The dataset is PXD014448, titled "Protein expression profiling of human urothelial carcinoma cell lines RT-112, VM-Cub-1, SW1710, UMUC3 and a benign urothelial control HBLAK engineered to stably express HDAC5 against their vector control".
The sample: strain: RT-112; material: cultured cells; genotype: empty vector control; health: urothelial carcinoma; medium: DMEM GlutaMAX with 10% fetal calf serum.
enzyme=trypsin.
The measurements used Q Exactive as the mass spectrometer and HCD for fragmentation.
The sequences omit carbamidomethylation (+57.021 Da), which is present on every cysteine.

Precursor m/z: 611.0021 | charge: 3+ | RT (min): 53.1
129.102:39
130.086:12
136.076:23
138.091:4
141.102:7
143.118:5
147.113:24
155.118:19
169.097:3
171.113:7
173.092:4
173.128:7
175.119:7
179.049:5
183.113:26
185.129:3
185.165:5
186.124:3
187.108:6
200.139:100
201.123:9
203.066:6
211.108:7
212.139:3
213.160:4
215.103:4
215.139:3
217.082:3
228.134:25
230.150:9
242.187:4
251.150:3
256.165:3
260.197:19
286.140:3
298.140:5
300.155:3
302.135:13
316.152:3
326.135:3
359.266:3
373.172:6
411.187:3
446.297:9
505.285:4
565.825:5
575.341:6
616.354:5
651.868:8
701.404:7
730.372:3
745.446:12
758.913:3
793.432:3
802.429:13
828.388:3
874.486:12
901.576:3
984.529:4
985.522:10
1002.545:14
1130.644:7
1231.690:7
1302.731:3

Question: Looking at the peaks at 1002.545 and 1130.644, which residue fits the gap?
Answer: Taking the difference yields 128.099, in agreement with lysine (K), residue mass 128.095.

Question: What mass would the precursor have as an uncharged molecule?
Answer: Neutral mass = 3 × (m/z − 1.00728) = 1829.984 Da.

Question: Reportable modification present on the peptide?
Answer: No, none.

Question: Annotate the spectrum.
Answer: 147.11 = y1 +K; 260.20 = y2 +L; 359.27 = y3 +V; 446.30 = y4 +S; 575.34 = y5 +E; 745.45 = y7 +GL; 874.49 = y8 +E; 1002.55 = y9 +Q; 1130.64 = y10 +K; 565.83 = y10(2+); 1231.69 = y11 +T; 616.35 = y11(2+); 1302.73 = y12 +A; 651.87 = y12(2+); 701.40 = y13(2+) +V; 758.91 = y14(2+) +D; 802.43 = y15(2+) +S; 228.13 = b2 +NL; 129.10 = y1-H2O; 130.09 = y1-NH3; 242.19 = y2-H2O; 215.14 = y4-NH3(2+); 984.53 = y9-H2O; 985.52 = y9-NH3; 793.43 = y15-H2O(2+); 211.11 = b2-NH3; 298.14 = b3-NH3; 200.14 = a2; 143.12 = internal-VA-CO; 169.10 = internal-SV-H2O; 171.11 = internal-VA; 173.09 = internal-AT; 173.13 = internal-LS-CO; 183.11 = internal-LS-H2O; 185.17 = internal-VL-CO; 187.11 = internal-SV; 201.12 = internal-LS; 203.07 = internal-SD; 212.14 = internal-TK-H2O; 213.16 = internal-VL; 215.10 = internal-DV; 217.08 = internal-ES; 230.15 = internal-TK; 286.14 = internal-DVA; 300.16 = internal-EGL; 302.14 = internal-SDV; 316.15 = internal-LSD; 373.17 = internal-SDVA

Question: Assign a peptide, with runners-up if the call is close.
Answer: NLSDVATKQEGLESVLK
Est. probability: 99%

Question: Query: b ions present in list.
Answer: b2.

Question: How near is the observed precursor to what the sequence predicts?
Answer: m/z calculated: 610.9984. Resulting error: +6.0 ppm.

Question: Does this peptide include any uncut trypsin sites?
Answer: It contains 1, located after K8.

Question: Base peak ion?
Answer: The ion observed at m/z 200.139 is a2. It represents the first 2 residues (NL), charge 1+, minus CO.